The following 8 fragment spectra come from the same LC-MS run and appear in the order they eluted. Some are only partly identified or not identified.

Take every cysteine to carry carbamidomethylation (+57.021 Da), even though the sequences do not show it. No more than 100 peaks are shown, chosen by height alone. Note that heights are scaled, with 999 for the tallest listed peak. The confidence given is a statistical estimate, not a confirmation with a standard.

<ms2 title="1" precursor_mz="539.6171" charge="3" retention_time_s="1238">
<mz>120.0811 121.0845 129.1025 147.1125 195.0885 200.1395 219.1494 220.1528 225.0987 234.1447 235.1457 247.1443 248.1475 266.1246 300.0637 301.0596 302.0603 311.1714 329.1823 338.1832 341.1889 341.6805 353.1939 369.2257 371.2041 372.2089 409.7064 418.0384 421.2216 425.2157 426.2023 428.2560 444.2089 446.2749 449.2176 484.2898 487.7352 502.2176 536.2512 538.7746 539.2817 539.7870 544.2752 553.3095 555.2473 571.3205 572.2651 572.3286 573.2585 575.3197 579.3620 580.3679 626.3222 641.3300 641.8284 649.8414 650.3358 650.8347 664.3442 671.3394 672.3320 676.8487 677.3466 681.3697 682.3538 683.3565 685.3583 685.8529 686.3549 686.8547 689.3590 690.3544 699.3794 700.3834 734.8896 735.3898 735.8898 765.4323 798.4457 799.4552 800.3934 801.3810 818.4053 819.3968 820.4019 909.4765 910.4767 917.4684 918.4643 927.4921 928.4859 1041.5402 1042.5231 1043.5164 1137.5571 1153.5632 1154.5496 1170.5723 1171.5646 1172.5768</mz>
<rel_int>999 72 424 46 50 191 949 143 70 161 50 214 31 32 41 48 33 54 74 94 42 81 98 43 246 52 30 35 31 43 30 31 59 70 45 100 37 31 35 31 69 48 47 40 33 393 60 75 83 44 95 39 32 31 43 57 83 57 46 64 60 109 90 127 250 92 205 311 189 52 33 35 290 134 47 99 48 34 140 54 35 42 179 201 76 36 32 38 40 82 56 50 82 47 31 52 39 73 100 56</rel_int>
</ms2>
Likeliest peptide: FVAKENEVQSLHSK selected as M+1
Assignment confidence: 90%
Close rivals: -
Calculated monoisotopic mass: 1614.8366 Da; Protein match: Kinectin (Ktn1, Q61595); Protein's organism: Mus musculus; Neutral mass: 1615.829 Da (M+1 peak)
Fragment annotation: 120.0811 (imm F); 121.0845 (imm F M+1); 129.1025 (y(1)-H2O); 147.1125 (y(1)); 200.1395 (AK internal); 219.1494 (a(2)); 220.1528 (a(2) M+1); 225.0987 (HS internal); 234.1447 (y(2)); 235.1457 (y(2) M+1); 247.1443 (b(2)); 248.1475 (b(2) M+1); 311.1714 (AKE-H2O internal); 329.1823 (AKE internal); 338.1832 (SLH internal); 341.1889 (y(6)-H2O++); 341.6805 (y(6)-NH3++); 353.1939 (y(3)-H2O); 371.2041 (y(3)); 372.2089 (y(3) M+1); 409.7064 (b(7)++); 425.2157 (SLHS internal); 444.2089 (EVQS internal); 446.2749 (b(4)); 484.2898 (y(4)); 553.3095 (y(5)-H2O); 571.3205 (y(5)); 572.3286 (y(5) M+1); 575.3197 (b(5)); 641.3300 (y(11)-NH3++); 641.8284 (y(11)-NH3++ M+1); 649.8414 (y(11)++); 672.3320 (b(6)-NH3); 676.8487 (y(12)-NH3++); 677.3466 (y(12)-NH3++ M+1); 681.3697 (y(6)-H2O); 682.3538 (y(6)-NH3); 683.3565 (y(6)-NH3 M+1); 685.3583 (y(12)++); 689.3590 (b(6)); 699.3794 (y(6)); 700.3834 (y(6) M+1); 734.8896 (y(13)++); 735.3898 (y(13)++ M+1); 735.8898 (y(13)++ M+2); 798.4457 (y(7)); 799.4552 (y(7) M+1); 800.3934 (b(7)-H2O); 801.3810 (b(7)-NH3); 818.4053 (b(7)); 909.4765 (y(8)-H2O); 910.4767 (y(8)-H2O M+1); 917.4684 (b(8)); 918.4643 (b(8) M+1); 927.4921 (y(8)); 1041.5402 (y(9)); 1170.5723 (y(10))

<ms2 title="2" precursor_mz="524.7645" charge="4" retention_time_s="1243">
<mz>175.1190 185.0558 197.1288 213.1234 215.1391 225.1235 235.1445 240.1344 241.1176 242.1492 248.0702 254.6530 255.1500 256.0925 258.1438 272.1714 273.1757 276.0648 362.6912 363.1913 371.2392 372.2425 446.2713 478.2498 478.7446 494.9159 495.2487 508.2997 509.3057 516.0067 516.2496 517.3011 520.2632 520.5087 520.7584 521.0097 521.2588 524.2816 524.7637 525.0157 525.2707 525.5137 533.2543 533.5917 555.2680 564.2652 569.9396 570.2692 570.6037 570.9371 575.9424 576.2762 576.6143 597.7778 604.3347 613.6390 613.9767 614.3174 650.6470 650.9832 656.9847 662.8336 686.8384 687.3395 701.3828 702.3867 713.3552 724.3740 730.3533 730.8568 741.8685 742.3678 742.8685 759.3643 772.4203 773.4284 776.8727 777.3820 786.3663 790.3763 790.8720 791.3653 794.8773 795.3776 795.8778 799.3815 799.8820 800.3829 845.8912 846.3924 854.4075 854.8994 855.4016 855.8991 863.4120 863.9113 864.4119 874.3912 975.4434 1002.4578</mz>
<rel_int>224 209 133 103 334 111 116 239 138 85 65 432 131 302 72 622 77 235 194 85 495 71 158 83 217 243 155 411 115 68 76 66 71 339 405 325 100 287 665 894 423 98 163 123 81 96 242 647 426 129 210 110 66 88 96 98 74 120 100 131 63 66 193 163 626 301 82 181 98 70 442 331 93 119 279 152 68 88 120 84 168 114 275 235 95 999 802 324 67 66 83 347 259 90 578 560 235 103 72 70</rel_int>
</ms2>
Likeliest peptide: KEIQN(deam)GTLRESDSEHVPR
Assignment confidence: 99%
Close rivals: -
Calculated monoisotopic mass: 2095.0294 Da; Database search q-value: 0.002; Protein match: Kinectin (Ktn1, Q61595); Protein's organism: Mus musculus; Neutral mass: 2095.029 Da
Fragment annotation: 175.1190 (y(1)); 197.1288 (VP internal); 215.1391 (TL internal); 240.1344 (b(2)-H2O); 241.1176 (b(2)-NH3); 242.1492 (IQ internal); 254.6530 (y(4)++); 258.1438 (b(2)); 272.1714 (y(2)); 273.1757 (y(2) M+1); 362.6912 (y(6)++); 363.1913 (y(6)++ M+1); 371.2392 (y(3)); 372.2425 (y(3) M+1); 494.9159 (y(13)+++); 495.2487 (y(13)+++ M+1); 508.2997 (y(4)); 509.3057 (y(4) M+1); 520.2632 (prec-H2O++++); 520.5087 (prec-NH3++++); 520.7584 (prec-NH3++++ M+1); 521.0097 (prec-NH3++++ M+2); 521.2588 (prec-NH3++++ M+3); 524.7637 (prec++++); 525.0157 (prec++++ M+1); 525.2707 (prec++++ M+2); 533.2543 (y(14)+++); 533.5917 (y(14)+++ M+1); 575.9424 (b(15)+++); 576.2762 (b(15)+++ M+1); 576.6143 (b(15)+++ M+2); 597.7778 (y(10)-NH3++); 613.6390 (y(16)+++); 613.9767 (y(16)+++ M+1); 614.3174 (b(5)); 662.8336 (y(11)++); 686.8384 (b(12)++); 687.3395 (b(12)++ M+1); 713.3552 (y(12)++); 724.3740 (y(6)); 730.3533 (b(13)++); 730.8568 (b(13)++ M+1); 741.8685 (y(13)++); 742.3678 (y(13)++ M+1); 742.8685 (y(13)++ M+2); 786.3663 (b(14)-NH3++); 790.3763 (y(14)-H2O++); 790.8720 (y(14)-NH3++); 794.8773 (b(14)++); 795.3776 (b(14)++ M+1); 795.8778 (b(14)++ M+2); 799.3815 (y(14)++); 799.8820 (y(14)++ M+1); 800.3829 (y(14)++ M+2); 854.4075 (b(15)-H2O++); 854.8994 (b(15)-NH3++); 855.4016 (b(15)-NH3++ M+1); 855.8991 (b(15)-NH3++ M+2); 863.4120 (b(15)++); 863.9113 (b(15)++ M+1); 864.4119 (b(15)++ M+2)

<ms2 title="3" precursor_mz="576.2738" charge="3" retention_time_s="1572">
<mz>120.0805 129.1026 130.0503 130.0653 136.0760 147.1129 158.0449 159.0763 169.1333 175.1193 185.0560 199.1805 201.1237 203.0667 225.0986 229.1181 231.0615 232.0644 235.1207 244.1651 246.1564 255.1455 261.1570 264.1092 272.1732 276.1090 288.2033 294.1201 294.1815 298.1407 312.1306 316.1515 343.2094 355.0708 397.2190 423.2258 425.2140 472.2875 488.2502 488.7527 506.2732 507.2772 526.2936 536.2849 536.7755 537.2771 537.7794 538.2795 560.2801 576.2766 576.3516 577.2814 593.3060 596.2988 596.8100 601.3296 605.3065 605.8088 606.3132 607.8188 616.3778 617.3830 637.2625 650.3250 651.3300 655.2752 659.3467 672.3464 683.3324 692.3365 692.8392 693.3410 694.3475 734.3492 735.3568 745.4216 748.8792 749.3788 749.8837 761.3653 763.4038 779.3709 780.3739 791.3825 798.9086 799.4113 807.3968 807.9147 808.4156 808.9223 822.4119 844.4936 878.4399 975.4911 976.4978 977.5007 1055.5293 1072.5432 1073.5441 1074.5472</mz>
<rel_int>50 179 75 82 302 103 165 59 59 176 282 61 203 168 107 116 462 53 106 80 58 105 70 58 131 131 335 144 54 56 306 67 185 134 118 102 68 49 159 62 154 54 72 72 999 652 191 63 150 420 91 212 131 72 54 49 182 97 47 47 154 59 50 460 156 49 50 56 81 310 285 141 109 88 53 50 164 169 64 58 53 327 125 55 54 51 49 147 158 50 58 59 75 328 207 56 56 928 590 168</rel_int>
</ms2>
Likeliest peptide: N(deam)DISSHPPVEGSYAPR
Assignment confidence: 95%
Close rivals: -
Calculated monoisotopic mass: 1725.7958 Da; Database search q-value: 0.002; Protein match: Staphylococcal nuclease domain-containing protein 1 (Snd1, Q78PY7); Protein's organism: Mus musculus; Neutral mass: 1725.800 Da
Fragment annotation: 136.0760 (imm Y); 175.1193 (y(1)); 201.1237 (IS internal); 203.0667 (a(2)); 225.0986 (SH internal); 229.1181 (DI internal); 231.0615 (b(2)); 232.0644 (b(2) M+1); 235.1207 (HP internal); 255.1455 (y(2)-NH3); 272.1732 (y(2)); 294.1201 (SSH-H2O internal); 294.1815 (PPV internal); 312.1306 (SSH internal); 316.1515 (a(3)); 343.2094 (y(3)); 423.2258 (PPVE internal); 425.2140 (ISSH internal); 488.2502 (y(9)++); 488.7527 (y(9)++ M+1); 506.2732 (y(4)); 507.2772 (y(4) M+1); 536.7755 (y(10)++); 537.2771 (y(10)++ M+1); 537.7794 (y(10)++ M+2); 538.2795 (y(10)++ M+3); 576.2766 (prec+++); 593.3060 (y(5)); 596.2988 (y(11)-H2O++); 605.3065 (y(11)++); 605.8088 (y(11)++ M+1); 606.3132 (y(11)++ M+2); 637.2625 (b(6)-H2O); 650.3250 (y(6)); 651.3300 (y(6) M+1); 655.2752 (b(6)); 683.3324 (y(13)-H2O++); 692.3365 (y(13)++); 692.8392 (y(13)++ M+1); 693.3410 (y(13)++ M+2); 748.8792 (y(14)++); 749.3788 (y(14)++ M+1); 749.8837 (y(14)++ M+2); 761.3653 (y(7)-H2O); 779.3709 (y(7)); 780.3739 (y(7) M+1); 878.4399 (y(8)); 975.4911 (y(9)); 976.4978 (y(9) M+1); 977.5007 (y(9) M+2); 1072.5432 (y(10)); 1073.5441 (y(10) M+1); 1074.5472 (y(10) M+2)

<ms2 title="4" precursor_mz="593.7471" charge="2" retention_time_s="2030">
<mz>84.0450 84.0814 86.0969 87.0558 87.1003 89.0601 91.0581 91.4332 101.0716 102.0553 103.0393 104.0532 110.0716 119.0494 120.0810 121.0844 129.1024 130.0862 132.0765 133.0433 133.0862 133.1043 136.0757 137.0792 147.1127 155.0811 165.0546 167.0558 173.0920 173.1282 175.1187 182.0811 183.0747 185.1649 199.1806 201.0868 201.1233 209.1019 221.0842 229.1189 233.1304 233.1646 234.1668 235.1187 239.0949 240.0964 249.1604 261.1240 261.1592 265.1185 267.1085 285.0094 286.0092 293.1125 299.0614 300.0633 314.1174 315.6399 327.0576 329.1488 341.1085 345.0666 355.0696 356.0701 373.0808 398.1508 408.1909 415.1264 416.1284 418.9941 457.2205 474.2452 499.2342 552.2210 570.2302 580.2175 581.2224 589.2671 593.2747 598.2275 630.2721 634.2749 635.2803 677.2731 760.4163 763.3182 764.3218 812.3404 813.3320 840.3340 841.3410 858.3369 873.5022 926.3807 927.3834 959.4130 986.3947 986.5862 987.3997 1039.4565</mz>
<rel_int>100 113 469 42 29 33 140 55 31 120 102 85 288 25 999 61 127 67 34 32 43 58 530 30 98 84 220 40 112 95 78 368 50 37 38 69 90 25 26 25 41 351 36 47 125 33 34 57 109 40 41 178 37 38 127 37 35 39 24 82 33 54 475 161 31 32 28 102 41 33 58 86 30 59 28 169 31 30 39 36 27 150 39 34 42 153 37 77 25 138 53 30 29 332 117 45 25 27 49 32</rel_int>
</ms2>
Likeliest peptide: EAMEHPYFY
Assignment confidence: 95%
Close rivals: -
Calculated monoisotopic mass: 1185.4801 Da; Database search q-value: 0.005; Neutral mass: 1185.480 Da
Fragment annotation: 84.0450 (imm E-H2O); 102.0553 (a(1)); 104.0532 (imm M); 110.0716 (imm H); 120.0810 (imm F); 121.0844 (imm F M+1); 136.0757 (imm Y); 137.0792 (imm Y M+1); 173.0920 (a(2)); 182.0811 (y(1)); 183.0747 (b(2)-H2O); 201.0868 (b(2)); 314.1174 (b(3)-H2O); 329.1488 (y(2)); 398.1508 (MEH internal); 408.1909 (PYF internal); 570.2302 (a(5)); 580.2175 (b(5)-H2O); 581.2224 (b(5)-H2O M+1); 589.2671 (y(4)); 598.2275 (b(5)); 677.2731 (b(6)-H2O); 840.3340 (b(7)-H2O); 841.3410 (b(7)-H2O M+1); 858.3369 (b(7)); 986.3947 (y(7)); 987.3997 (b(8)-H2O)

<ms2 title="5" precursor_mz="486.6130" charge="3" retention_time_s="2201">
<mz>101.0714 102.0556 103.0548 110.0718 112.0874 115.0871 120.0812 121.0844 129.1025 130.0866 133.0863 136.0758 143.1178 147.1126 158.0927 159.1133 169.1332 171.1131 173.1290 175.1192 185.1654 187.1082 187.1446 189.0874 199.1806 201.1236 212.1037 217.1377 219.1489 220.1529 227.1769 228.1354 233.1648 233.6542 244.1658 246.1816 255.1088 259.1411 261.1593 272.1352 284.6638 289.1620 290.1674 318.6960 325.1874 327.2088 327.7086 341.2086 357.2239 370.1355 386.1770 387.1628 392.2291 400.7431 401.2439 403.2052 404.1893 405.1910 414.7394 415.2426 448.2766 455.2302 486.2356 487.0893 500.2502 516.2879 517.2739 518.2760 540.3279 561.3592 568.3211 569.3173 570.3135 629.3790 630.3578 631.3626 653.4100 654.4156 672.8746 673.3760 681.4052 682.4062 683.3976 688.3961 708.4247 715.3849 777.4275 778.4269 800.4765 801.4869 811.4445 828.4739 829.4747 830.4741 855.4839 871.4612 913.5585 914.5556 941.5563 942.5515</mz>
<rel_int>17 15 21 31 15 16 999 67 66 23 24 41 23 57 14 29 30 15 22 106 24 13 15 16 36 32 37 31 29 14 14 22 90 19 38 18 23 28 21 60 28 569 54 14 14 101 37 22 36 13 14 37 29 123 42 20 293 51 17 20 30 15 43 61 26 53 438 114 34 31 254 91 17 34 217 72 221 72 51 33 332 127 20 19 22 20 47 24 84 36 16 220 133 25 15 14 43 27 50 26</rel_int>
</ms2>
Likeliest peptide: LSRPNIFILN(deam)NR
Assignment confidence: 99%
Close rivals: -
Calculated monoisotopic mass: 1456.8150 Da; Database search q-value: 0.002; Protein match: Mitofusin-2 (Mfn2, Q80U63); Protein's organism: Mus musculus; Neutral mass: 1456.817 Da
Fragment annotation: 112.0874 (imm R-NH3); 120.0812 (imm F); 121.0844 (imm F M+1); 158.0927 (y(1)-NH3); 173.1290 (a(2)); 175.1192 (y(1)); 199.1806 (IL-CO internal); 201.1236 (b(2)); 212.1037 (PN internal); 227.1769 (IL internal); 228.1354 (NI internal); 233.1648 (IF-CO internal); 259.1411 (y(4)++); 261.1593 (IF internal); 272.1352 (y(2)-NH3); 284.6638 (b(5)++); 289.1620 (y(2)); 290.1674 (y(2) M+1); 325.1874 (PNI internal); 341.2086 (b(6)++); 357.2239 (b(3)); 386.1770 (y(3)-H2O); 387.1628 (y(3)-NH3); 404.1893 (y(3)); 405.1910 (y(3) M+1); 414.7394 (b(7)++); 500.2502 (y(4)-NH3); 517.2739 (y(4)); 518.2760 (y(4) M+1); 540.3279 (a(5)); 568.3211 (b(5)); 630.3578 (y(5)); 631.3626 (y(5) M+1); 653.4100 (a(6)); 654.4156 (a(6) M+1); 672.8746 (y(11)++); 673.3760 (y(11)++ M+1); 681.4052 (b(6)); 682.4062 (b(6) M+1); 777.4275 (y(6)); 778.4269 (y(6) M+1); 800.4765 (a(7)); 801.4869 (a(7) M+1); 811.4445 (b(7)-NH3); 828.4739 (b(7)); 829.4747 (b(7) M+1); 830.4741 (b(7) M+2); 913.5585 (a(8)); 914.5556 (a(8) M+1); 941.5563 (b(8)); 942.5515 (b(8) M+1)

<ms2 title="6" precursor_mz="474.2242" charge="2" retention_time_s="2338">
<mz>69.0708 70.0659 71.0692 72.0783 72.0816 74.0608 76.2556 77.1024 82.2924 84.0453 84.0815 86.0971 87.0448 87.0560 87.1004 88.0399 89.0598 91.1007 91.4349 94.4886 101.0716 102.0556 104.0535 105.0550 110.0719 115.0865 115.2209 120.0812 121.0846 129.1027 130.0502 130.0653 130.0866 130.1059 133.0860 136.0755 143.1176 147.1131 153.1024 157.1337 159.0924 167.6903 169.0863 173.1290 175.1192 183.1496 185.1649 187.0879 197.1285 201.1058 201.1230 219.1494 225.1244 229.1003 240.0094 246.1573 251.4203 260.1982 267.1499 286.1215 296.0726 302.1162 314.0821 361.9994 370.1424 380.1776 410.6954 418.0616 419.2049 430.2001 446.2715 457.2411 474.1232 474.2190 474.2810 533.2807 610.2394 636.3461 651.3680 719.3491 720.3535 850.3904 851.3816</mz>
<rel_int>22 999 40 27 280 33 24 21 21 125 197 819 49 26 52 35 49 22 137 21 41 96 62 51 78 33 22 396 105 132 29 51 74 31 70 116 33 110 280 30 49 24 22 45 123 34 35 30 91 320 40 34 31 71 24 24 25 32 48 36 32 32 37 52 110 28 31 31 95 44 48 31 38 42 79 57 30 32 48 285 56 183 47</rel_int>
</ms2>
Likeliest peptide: PMGEWTAR
Assignment confidence: 70%
Close rivals: anything else, 30%
Neutral mass: 946.434 Da
Fragment annotation: 70.0659 (imm P); 71.0692 (imm P M+1); 74.0608 (imm T); 84.0453 (imm E-H2O); 102.0556 (imm E); 104.0535 (imm M); 159.0924 (imm W); 175.1192 (y(1)); 201.1058 (a(2)); 229.1003 (b(2)); 246.1573 (y(2)); 267.1499 (y(4)++); 286.1215 (b(3)); 533.2807 (y(4)); 719.3491 (y(6)); 720.3535 (y(6) M+1); 850.3904 (y(7))

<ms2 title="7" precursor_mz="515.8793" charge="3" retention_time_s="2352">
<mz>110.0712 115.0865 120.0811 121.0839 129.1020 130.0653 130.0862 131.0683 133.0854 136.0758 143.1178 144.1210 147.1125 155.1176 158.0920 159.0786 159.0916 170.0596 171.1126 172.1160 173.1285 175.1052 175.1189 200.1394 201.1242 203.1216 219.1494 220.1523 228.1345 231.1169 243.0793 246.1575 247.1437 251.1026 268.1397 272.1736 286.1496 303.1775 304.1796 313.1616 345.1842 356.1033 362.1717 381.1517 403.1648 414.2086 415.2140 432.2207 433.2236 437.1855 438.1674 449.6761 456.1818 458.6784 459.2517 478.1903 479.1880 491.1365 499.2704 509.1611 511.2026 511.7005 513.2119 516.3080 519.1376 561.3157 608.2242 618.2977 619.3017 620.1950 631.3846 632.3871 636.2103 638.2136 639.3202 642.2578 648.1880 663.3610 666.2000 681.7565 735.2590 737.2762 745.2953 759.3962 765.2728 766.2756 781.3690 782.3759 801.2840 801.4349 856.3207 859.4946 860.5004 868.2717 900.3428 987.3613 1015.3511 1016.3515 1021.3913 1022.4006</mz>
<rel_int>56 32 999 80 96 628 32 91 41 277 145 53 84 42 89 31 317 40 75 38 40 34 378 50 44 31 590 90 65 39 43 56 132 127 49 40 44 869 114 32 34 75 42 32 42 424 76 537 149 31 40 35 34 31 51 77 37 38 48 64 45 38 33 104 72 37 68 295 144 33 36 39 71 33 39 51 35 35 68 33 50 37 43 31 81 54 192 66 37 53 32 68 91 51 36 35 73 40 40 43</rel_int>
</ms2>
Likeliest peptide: VFDYSEYWEGAR, carrying an aluminium ion in place of three protons (+23.958 Da) at an undetermined site
Assignment confidence: 90%
Close rivals: -
Neutral mass: 1544.616 Da
Fragment annotation: 120.0811 (imm F); 121.0839 (imm F M+1); 136.0758 (imm Y); 158.0920 (y(1)-NH3); 159.0916 (imm W); 175.1189 (y(1)); 219.1494 (a(2)); 220.1523 (a(2) M+1); 246.1575 (y(2)); 247.1437 (b(2)); 251.1026 (YS internal); 286.1496 (y(3)-NH3); 303.1775 (y(3)); 304.1796 (y(3) M+1); 362.1717 (b(3)); 414.2086 (y(4)-H2O); 415.2140 (y(4)-H2O M+1); 432.2207 (y(4)); 433.2236 (y(4) M+1); 458.6784 (y(7)-H2O++); 511.2026 (y(8)++); 511.7005 (y(8)++ M+1); 618.2977 (y(5)); 619.3017 (y(5) M+1); 737.2762 (a(6)); 765.2728 (b(6)); 766.2756 (b(6) M+1); 781.3690 (y(6)); 782.3759 (y(6) M+1); 1021.3913 (y(8)); 1022.4006 (y(8) M+1)

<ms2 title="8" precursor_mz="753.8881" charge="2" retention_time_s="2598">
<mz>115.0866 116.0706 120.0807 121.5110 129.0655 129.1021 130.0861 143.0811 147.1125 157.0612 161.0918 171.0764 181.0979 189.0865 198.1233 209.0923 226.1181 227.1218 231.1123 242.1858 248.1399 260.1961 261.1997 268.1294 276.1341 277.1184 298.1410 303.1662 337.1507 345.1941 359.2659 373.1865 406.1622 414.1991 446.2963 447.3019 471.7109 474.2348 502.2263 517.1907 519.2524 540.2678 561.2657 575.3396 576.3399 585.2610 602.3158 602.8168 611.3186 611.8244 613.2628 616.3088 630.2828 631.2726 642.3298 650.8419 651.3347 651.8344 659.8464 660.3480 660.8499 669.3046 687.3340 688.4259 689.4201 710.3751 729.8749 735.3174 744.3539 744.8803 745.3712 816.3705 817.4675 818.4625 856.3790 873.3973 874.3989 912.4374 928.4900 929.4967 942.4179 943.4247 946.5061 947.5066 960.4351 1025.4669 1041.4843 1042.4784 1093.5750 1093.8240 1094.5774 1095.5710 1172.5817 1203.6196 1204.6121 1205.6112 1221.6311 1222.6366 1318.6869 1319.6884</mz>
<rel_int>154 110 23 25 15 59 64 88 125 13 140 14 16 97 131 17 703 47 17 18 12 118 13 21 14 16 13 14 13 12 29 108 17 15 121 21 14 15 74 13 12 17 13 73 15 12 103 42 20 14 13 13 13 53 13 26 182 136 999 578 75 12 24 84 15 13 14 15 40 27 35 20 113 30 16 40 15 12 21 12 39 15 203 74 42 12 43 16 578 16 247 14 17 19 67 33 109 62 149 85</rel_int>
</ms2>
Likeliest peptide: STPQFEELESVLK
Assignment confidence: 99%
Close rivals: -
Calculated monoisotopic mass: 1505.7613 Da; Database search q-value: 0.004; Neutral mass: 1505.762 Da
Fragment annotation: 120.0807 (imm F); 129.1021 (y(1)-H2O); 130.0861 (y(1)-NH3); 147.1125 (y(1)); 161.0918 (a(2)); 171.0764 (b(2)-H2O); 189.0865 (b(2)); 198.1233 (PQ-CO internal); 226.1181 (PQ internal); 227.1218 (PQ internal M+1); 242.1858 (y(2)-H2O); 248.1399 (QF-CO internal); 260.1961 (y(2)); 261.1997 (y(2) M+1); 268.1294 (b(3)-H2O); 276.1341 (QF internal); 277.1184 (FE internal); 359.2659 (y(3)); 373.1865 (PQF internal); 406.1622 (FEE internal); 414.1991 (b(4)); 446.2963 (y(4)); 447.3019 (y(4) M+1); 474.2348 (TPQF internal); 502.2263 (PQFE internal); 561.2657 (b(5)); 575.3396 (y(5)); 576.3399 (y(5) M+1); 602.3158 (y(10)-H2O++); 602.8168 (y(10)-H2O++ M+1); 611.3186 (y(10)++); 611.8244 (y(10)++ M+1); 631.2726 (PQFEE internal); 650.8419 (y(11)-H2O++); 651.3347 (y(11)-NH3++); 651.8344 (y(11)-NH3++ M+1); 659.8464 (y(11)++); 660.3480 (y(11)++ M+1); 660.8499 (y(11)++ M+2); 688.4259 (y(6)); 710.3751 (y(12)++); 744.3539 (PQFEEL internal); 744.8803 (prec-H2O++); 745.3712 (prec-NH3++); 817.4675 (y(7)); 928.4900 (y(8)-H2O); 929.4967 (y(8)-H2O M+1); 946.5061 (y(8)); 947.5066 (y(8) M+1); 1093.5750 (y(9)); 1094.5774 (y(9) M+1); 1095.5710 (y(9) M+2); 1203.6196 (y(10)-H2O); 1204.6121 (y(10)-NH3); 1205.6112 (y(10)-NH3 M+1); 1221.6311 (y(10)); 1222.6366 (y(10) M+1); 1318.6869 (y(11)); 1319.6884 (y(11) M+1)

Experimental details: The sample material stems from Mus musculus. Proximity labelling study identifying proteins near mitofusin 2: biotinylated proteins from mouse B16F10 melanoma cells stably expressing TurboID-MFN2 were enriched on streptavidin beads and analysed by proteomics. Sample details: strain: B16F10; material: cells; genotype: stable expression of TurboID-MFN2; extract: streptavidin pull-down of biotinylated proteins. The digest was prepared with trypsin. Spectra were acquired by HCD fragmentation; the instrument was Q Exactive.